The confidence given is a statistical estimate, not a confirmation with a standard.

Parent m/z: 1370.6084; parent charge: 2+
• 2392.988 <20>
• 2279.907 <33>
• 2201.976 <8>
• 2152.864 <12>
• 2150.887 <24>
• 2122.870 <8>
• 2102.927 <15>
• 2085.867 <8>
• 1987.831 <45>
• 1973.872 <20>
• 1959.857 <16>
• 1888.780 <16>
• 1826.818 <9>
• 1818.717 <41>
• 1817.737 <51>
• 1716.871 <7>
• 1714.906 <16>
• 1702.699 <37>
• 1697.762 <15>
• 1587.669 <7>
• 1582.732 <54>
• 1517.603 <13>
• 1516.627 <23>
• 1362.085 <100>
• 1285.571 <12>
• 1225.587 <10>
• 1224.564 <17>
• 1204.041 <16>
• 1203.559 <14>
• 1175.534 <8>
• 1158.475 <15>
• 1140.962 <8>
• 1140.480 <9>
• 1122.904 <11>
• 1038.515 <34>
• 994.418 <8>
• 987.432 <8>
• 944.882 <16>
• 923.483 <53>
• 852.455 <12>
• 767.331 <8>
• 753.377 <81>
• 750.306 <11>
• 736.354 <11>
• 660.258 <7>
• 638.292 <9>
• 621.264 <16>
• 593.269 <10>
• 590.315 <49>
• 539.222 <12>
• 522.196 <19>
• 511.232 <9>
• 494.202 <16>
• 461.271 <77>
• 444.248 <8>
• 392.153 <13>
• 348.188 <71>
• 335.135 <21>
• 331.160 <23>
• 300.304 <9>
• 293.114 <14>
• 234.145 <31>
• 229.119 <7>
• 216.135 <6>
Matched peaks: 234.145 (y2+), 348.188 (y3+), 461.271 (y4+), 590.315 (y5+), 753.377 (y6+), 852.455 (y7+), 923.483 (y8+), 1038.515 (y9+), 1224.564 (y11+), 1582.732 (y14+), 1697.762 (y15+), 1826.818 (y16+), 1973.872 (y17+), 987.432 (y17++), 2102.927 (y18+), 2201.976 (y19+), 1203.559 (y21++), 335.135 (b3+), 392.153 (b4+), 539.222 (b5+), 638.292 (b6+), 767.331 (b7+), 1158.475 (b10+), 1516.627 (b13+), 1587.669 (b14+), 1702.699 (b15+), 1817.737 (b16+), 1888.780 (b17+), 944.882 (b17++), 1987.831 (b18+), 994.418 (b18++), 2150.887 (b19+), 2279.907 (b20+), 1140.480 (b20++), 2392.988 (b21+), 216.135 (y2-H2O+), 331.160 (y3-NH3+), 444.248 (y4-NH3+), 736.354 (y6-NH3+), 2085.867 (y18-NH3+), 522.196 (b5-NH3+), 621.264 (b6-NH3+), 750.306 (b7-NH3+), 511.232 (a5+), 1362.085 (parent-NH3++), 229.119 (int. VE), 293.114 (int. YE)
Best match: NGYGFVEFEDSRDADDAVYELNSK (prob. 99%)
Modifications: none | Formula: C119H170N30O45 | Error: +3.1 ppm | Bond coverage: 18 of 23 | Species: Mus musculus

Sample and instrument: The sample analysed here came from Mus musculus. Recorded for this sample: material: nuclear extract; extract: GFP-trap immunoprecipitate. The proteins were cleaved with trypsin. Peptides were fragmented with HCD and the spectra were recorded on Q Exactive HF-X.